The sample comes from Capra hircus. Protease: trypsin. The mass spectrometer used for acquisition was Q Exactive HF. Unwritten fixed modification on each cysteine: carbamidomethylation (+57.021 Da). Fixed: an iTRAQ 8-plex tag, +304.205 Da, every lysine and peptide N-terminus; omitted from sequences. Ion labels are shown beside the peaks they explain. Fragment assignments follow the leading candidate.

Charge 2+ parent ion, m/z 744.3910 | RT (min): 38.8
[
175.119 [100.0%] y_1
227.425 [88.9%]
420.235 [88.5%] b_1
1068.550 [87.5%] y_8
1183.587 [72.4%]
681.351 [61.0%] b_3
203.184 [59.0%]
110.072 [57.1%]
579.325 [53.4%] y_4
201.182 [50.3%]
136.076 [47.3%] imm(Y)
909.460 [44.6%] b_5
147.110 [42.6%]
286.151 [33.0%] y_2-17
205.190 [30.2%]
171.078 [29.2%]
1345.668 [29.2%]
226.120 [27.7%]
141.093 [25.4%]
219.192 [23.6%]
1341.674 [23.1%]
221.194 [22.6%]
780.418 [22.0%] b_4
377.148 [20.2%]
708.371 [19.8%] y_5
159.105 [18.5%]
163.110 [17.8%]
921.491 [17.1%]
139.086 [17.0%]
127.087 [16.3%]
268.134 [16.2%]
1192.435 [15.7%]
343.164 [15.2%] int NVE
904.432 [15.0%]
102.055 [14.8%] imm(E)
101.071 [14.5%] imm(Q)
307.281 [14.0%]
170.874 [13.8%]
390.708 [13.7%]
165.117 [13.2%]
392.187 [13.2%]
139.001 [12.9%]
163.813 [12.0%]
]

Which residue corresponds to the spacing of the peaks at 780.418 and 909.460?
The difference is 129.042, which corresponds to glutamate (E), residue mass 129.043.

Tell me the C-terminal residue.
R (arginine).

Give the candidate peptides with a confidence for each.
* DFNVEYIQR (0.99)

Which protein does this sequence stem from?
[histone H3]-dimethyl-L-lysine(36) demethylase (KDM2A, A0A452F6V9), residues 70 to 78 (other genes whose proteins hold it: 3).

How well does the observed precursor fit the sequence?
The deviation from the calculated m/z of 744.3934 is -3.3 ppm.

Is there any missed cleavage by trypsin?
The peptide contains none.

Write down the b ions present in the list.
b1, b3, b4 and b5.